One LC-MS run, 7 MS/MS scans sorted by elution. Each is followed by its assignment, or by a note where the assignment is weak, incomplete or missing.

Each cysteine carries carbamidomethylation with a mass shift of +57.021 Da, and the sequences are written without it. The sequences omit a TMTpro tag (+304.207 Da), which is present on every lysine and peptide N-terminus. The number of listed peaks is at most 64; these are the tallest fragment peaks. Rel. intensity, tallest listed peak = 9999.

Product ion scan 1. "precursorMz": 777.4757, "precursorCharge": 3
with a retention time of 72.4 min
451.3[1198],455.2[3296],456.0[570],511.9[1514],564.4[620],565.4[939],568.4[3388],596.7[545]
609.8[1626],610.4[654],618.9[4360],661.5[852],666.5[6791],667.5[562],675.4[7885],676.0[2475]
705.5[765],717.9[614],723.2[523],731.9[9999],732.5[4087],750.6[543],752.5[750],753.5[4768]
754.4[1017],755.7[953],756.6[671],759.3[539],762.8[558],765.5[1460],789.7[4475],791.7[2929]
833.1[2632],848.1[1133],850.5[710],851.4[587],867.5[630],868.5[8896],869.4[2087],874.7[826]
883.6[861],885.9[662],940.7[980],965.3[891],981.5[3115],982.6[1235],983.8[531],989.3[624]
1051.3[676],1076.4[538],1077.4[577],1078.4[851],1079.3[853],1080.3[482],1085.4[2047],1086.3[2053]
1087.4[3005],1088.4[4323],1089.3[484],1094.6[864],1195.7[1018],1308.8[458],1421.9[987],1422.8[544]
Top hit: KGDILTLLN[+0.9840]STNK
Confidence: high, 99%
Modifications: deamidation on N9; Precursor error: +0.6 ppm; Stretches of unproven order: K1-D3
Fragment annotation: y(1) at 451.3, b(3)(2+) at 455.2, b(4)(2+) at 511.9, y(2) at 565.4, b(5)(2+) at 568.4, b(6)(2+) at 618.9, y(3) at 666.5, y(3) M+1 at 667.5, b(7)(2+) at 675.4, b(8)-H2O(2+) at 723.2, b(8)(2+) at 731.9, y(4) at 753.5, y(4) M+1 at 754.4, b(9)(2+) at 789.7, b(10)(2+) at 833.1, y(5)-H2O at 850.5, y(5) at 868.5, y(5) M+1 at 869.4, b(11)-H2O(2+) at 874.7, b(11)(2+) at 883.6, b(12)(2+) at 940.7, y(6) at 981.5, y(6) M+1 at 982.6, y(7) at 1094.6, y(8) at 1195.7, y(9) at 1308.8, y(10) at 1421.9, y(10) M+1 at 1422.8

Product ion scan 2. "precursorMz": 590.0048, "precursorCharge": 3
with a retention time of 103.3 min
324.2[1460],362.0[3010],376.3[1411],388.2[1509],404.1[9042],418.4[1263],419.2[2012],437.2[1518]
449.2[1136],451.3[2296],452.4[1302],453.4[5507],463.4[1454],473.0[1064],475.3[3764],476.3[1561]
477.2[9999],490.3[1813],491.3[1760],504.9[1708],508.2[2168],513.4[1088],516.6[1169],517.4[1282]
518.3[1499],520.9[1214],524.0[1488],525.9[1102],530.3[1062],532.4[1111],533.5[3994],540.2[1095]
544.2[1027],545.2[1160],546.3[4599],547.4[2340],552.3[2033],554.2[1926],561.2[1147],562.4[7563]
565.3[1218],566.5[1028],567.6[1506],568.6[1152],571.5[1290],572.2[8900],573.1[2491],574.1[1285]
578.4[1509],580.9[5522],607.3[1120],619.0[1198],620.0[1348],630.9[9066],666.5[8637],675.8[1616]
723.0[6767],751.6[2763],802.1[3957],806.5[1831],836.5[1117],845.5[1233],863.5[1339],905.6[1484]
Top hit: FQLLVQQVALGTM[+15.9949]
Confidence: fairly high, 90%
Modifications: oxidation on M13; Precursor error: +0.0 ppm; Stretches of unproven order: F1-L4
Fragment annotation: y(3) at 324.2, y(4)-H2O at 419.2, y(4) at 437.2, y(5)-H2O at 490.3, y(5) at 508.2, b(6)(2+) at 517.4, a(2) at 552.3, y(6) at 607.3, b(8)(2+) at 630.9, b(9)(2+) at 666.5, b(10)(2+) at 723.0, b(11)(2+) at 751.6, b(12)(2+) at 802.1, b(4) at 806.5, y(8) at 863.5, b(5) at 905.6

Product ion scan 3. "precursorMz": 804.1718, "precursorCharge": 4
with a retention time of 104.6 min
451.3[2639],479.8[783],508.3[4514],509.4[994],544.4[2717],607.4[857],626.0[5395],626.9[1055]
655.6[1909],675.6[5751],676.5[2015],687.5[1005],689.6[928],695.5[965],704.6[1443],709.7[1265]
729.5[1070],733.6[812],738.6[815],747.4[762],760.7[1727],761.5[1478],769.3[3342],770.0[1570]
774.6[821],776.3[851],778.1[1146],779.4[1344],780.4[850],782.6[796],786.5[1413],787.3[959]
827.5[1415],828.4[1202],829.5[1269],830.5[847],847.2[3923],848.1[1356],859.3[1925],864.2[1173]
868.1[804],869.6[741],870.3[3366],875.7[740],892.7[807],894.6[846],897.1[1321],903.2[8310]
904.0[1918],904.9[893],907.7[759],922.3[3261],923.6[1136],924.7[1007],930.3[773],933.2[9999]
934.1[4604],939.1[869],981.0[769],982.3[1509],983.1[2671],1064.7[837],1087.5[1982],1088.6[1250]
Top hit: LYFVMEYVN[+0.9840]GGDLMYHIQQVGK
Confidence: fairly high, 85%
Other possibilities: LYFVMEYVNGGDLMYHIQ[+0.9840]QVGK (very low, 5%); LYFVMEYVNGGDLMYHIQQ[+0.9840]VGK (very low, 5%)
Same sequence; the site is what is uncertain.
Modifications: deamidation on N9; Precursor error: +1.4 ppm; Stretches of unproven order: L1-V4, M5-E6, G11-Q19
Fragment annotation (first sequence): y(1) at 451.3, y(2) at 508.3, y(2) M+1 at 509.4, y(3) at 607.4, b(7)(2+) at 626.0, b(8)(2+) at 675.6, b(4) at 827.5, y(12)(2+) at 847.2, y(13)(2+) at 875.7, y(14)(2+) at 933.2, b(6) at 1087.5, b(6) M+1 at 1088.6

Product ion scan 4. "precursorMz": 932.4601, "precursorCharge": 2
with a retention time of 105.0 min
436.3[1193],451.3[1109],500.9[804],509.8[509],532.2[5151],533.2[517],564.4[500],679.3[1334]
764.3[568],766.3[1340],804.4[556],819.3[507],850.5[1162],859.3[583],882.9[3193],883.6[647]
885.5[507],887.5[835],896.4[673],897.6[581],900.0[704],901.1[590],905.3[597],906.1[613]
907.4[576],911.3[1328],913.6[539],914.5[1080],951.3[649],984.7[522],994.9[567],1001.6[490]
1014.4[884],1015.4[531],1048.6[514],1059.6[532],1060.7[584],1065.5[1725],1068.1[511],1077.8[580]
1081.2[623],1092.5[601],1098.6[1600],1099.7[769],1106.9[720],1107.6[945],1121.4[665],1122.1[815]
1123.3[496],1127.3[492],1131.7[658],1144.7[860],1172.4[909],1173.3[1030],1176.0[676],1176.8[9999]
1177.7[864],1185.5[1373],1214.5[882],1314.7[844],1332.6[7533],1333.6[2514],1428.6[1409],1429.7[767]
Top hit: MPLGFTFSFPCQQ
Confidence: high, 99%
Modifications: only the fixed ones; Precursor error: +2.0 ppm; Stretches of unproven order: P2-F5, T6-F7, C11-Q13
Fragment annotation: b(1) at 436.3, y(4) at 532.2, y(5) at 679.3, y(6) at 766.3, b(5) at 850.5, y(7)-NH3 at 896.4, y(8) at 1014.4, y(8) M+1 at 1015.4, b(7) at 1098.6, b(7) M+1 at 1099.7, b(8) at 1185.5, b(9)-H2O at 1314.7, b(9) at 1332.6, b(9) M+1 at 1333.6, y(12) at 1428.6, b(10) at 1429.7

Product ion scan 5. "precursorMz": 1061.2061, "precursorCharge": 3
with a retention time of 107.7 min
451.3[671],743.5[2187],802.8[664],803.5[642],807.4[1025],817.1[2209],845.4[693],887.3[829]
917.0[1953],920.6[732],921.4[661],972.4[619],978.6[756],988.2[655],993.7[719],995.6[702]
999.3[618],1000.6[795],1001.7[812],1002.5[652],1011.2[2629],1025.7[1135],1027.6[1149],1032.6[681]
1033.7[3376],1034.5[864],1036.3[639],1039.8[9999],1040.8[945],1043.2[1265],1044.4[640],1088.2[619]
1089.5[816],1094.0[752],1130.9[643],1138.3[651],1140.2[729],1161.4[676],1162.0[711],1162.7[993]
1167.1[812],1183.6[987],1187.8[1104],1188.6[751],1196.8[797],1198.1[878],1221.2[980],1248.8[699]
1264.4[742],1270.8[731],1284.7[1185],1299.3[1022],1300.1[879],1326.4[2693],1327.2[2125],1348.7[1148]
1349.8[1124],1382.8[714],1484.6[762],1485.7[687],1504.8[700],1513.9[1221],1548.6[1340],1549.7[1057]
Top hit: ILYLLNQGEHFGTTEATEAFFAM[+15.9949]TR isolated at M+1
Confidence: high, 99%
Modifications: oxidation on M23; Stretches of unproven order: I1-L4, N6-Q7, G8-E9, T13-E15, E18-F20, F21-R25
Fragment annotation: b(10)(2+) at 743.5, b(4) at 807.4, b(11)(2+) at 817.1, b(12)(2+) at 845.4, y(16)(2+) at 917.0, b(5) at 920.6, y(17)-H2O(2+) at 972.4, y(8) at 988.2, b(15)(2+) at 1011.2, y(9) at 1089.5, y(20)(2+) at 1130.9, b(7) at 1162.7, y(21)(2+) at 1187.8, b(20)(2+) at 1270.8, b(9) at 1348.7, b(9) M+1 at 1349.8, y(14) at 1548.6, y(14) M+1 at 1549.7

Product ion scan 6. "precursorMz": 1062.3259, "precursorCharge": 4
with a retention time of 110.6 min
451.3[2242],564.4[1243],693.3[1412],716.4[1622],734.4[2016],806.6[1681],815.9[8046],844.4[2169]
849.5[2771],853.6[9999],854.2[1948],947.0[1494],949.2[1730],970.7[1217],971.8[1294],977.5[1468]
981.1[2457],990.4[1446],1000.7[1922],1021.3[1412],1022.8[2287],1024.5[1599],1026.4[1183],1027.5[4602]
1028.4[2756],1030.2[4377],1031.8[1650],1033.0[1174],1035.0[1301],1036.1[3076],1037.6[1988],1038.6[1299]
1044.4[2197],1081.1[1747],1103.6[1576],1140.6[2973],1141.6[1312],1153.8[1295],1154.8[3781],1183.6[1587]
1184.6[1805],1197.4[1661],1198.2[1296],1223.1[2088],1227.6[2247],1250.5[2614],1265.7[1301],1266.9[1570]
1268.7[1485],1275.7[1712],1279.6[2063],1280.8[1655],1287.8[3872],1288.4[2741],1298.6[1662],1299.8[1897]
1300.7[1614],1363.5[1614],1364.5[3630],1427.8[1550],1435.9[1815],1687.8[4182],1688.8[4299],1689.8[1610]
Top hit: LGFYGLDESDLDKVFHLPTTTFIGGQESALPLR isolated at M+1
Confidence: fairly high, 90%
Modifications: only the fixed ones; Stretches of unproven order: L1-K13, F15-H16, P18-T21, G25-E27, S28-R33
Fragment annotation: b(16)(3+) at 815.9, y(16)(2+) at 844.4, b(17)(3+) at 853.6, y(9) at 970.7, y(10) at 1027.5, y(10) M+1 at 1028.4, b(13)(2+) at 1031.8, b(22)(3+) at 1036.1, b(14)(2+) at 1081.1, y(11) at 1140.6, y(11) M+1 at 1141.6, b(27)(3+) at 1197.4, b(16)(2+) at 1223.1, b(9)-H2O at 1268.7, b(17)(2+) at 1279.6, y(12) at 1287.8, y(21)-H2O(2+) at 1299.8, y(16) at 1687.8, y(16) M+1 at 1688.8

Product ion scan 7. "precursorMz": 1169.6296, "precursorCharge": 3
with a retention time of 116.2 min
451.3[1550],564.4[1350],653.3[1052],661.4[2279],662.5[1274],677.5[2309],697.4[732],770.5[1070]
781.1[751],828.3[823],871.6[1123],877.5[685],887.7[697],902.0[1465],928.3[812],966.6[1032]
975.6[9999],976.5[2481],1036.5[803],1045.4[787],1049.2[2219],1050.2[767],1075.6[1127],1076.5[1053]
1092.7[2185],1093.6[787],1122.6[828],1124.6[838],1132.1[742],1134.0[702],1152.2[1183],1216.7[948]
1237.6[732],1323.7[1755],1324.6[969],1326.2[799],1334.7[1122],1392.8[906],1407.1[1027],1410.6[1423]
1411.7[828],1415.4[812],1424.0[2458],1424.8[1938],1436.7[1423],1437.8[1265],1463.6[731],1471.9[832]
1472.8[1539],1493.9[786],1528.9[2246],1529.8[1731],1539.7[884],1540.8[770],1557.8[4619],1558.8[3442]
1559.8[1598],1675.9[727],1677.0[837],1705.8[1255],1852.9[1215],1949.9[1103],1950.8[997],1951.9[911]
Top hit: GVSLPLGFTFSFPCQQN[+0.9840]SLDESILLK
Confidence: medium, 70%
Other possibilities: GVSLPLGFTFSFPCQQ[+0.9840]NSLDESILLK (very low, 10%); GVSLPLGFTFSFPCQ[+0.9840]QNSLDESILLK (very low, 10%)
Same sequence; the site is what is uncertain.
Fragment annotation (first sequence): y(1) at 451.3, y(2) at 564.4, b(4) at 661.4, b(4) M+1 at 662.5, y(3) at 677.5, b(13)(2+) at 828.3, b(6) at 871.6, y(5) at 877.5, y(14)-H2O(2+) at 966.6, y(14)(2+) at 975.6, b(16)(2+) at 1036.5, y(15)(2+) at 1049.2, b(8) at 1075.6, y(16)(2+) at 1092.7, y(18)(2+) or y(8)-H2O at 1216.7, b(10) at 1323.7, b(10) M+1 at 1324.6, b(11)-H2O at 1392.8, b(11) at 1410.6, b(11) M+1 at 1411.7, y(22)(2+) at 1424.0, y(10) at 1436.7, y(10) M+1 at 1437.8, b(25)(2+) at 1528.9, b(12)-H2O at 1539.7, b(12)-H2O M+1 at 1540.8, b(12) at 1557.8, b(12) M+1 at 1558.8, y(12)-NH3 at 1675.9, y(12)-NH3 M+1 at 1677.0, y(13) at 1852.9, y(14) at 1949.9, y(14) M+1 at 1950.8

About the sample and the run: Species: Homo sapiens. Sample conditions: material: retina (macular punch inferior to fovea); mixed in multiplex: post-mortem interval 12 h and 18 h, 7 donors; fraction: high pH fraction 34% acetonitrile. Digest: trypsin. Mass spectrometer: Orbitrap Eclipse. Fragmentation method: CID. Expect fragment mass errors of up to 0.5 m/z.